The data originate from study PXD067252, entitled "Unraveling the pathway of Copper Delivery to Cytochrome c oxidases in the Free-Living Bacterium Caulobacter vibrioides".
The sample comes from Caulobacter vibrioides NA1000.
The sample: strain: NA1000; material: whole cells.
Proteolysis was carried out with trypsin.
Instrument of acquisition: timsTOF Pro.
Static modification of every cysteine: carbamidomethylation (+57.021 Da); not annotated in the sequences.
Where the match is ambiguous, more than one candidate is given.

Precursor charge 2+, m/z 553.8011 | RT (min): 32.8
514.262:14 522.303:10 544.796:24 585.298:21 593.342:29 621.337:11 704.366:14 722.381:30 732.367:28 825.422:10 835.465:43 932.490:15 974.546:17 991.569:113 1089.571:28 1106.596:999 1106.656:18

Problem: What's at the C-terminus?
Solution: Arginine, R.

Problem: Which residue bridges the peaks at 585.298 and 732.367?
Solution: For a gap of 147.069, the match is phenylalanine (F), with residue mass 147.068.

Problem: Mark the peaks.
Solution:
522.303 → y4
593.342 → y5 +A
722.381 → y6 +E
835.465 → y7 +L
991.569 → y8 +R
514.262 → b4
585.298 → b5 +A
732.367 → b6 +F
932.490 → b8 +LS
704.366 → y6-H2O
974.546 → y8-NH3
544.796 → parent-H2O(2+)
1106.596 → parent

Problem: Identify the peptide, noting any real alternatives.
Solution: {"DRLEAFLSR": "confident, 99%"}

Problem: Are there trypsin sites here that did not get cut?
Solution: After R2; 1 in total.

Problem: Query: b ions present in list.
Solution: b4, b5, b6 and b8.

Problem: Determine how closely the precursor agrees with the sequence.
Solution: Theoretical m/z 553.8013; mass error -0.3 ppm.

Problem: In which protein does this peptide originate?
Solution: site-specific DNA-methyltransferase (adenine-specific) (CCNA_00869, A0A0H3C6H9), residues 395 to 403.